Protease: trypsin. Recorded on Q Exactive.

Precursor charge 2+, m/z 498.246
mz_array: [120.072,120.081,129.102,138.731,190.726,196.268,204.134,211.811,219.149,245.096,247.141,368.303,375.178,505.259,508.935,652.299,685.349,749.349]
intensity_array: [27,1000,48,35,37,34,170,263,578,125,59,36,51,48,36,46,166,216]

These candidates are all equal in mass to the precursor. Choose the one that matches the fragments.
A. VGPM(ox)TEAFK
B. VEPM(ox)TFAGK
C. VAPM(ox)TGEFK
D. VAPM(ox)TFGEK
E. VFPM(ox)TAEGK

Answer: E
The matched b and y ions number 0 for A, 1 for B, 0 for C, 0 for D and 6 for E.

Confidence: very high
Peak annotations: {"120.08": "immonium F", "219.15": "a2", "749.35": "y7", "204.13": "y2", "685.35": "y7-64", "245.10": "int PM(ox)", "247.14": "b2", "375.18": "y7^2", "505.26": "y5", "129.10": "y1-18", "652.30": "y6"}